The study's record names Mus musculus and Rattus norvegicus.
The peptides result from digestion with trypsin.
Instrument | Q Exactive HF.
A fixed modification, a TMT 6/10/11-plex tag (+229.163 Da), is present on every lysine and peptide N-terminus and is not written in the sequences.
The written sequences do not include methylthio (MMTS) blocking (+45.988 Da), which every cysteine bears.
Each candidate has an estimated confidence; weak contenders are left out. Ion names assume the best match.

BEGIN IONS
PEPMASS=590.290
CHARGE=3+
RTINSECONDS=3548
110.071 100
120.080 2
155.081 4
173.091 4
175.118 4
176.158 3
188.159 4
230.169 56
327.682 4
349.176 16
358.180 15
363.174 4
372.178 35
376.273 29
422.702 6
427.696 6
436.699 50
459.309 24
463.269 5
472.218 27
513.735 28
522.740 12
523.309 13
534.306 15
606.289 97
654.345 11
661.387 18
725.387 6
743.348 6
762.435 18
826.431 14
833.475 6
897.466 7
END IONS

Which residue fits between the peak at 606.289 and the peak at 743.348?
Difference 137.059, in line with histidine (H) (residue mass 137.059).

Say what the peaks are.
376.273 y1 +K
523.309 y2 +M(+15.99)
654.345 y3 +M
725.387 y4 +A
826.431 y5 +T
897.466 y6 +A
606.289 b4
743.348 b5 +H
372.178 b5++
436.699 b6++ +E
472.218 b7++ +A
522.740 b8++ +T
459.309 y2-CH4SO
661.387 y4-CH4SO
762.435 y5-CH4SO
833.475 y6-CH4SO
363.174 b5-H2O++
427.696 b6-H2O++
513.735 b8-H2O++
463.269 a3
155.081 int(AT-H2O)
173.091 int(AT)
110.071 imm H
230.169 whole tag

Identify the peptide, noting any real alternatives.
1. SSSDHEATAMM(+15.99)K (prob. 98%)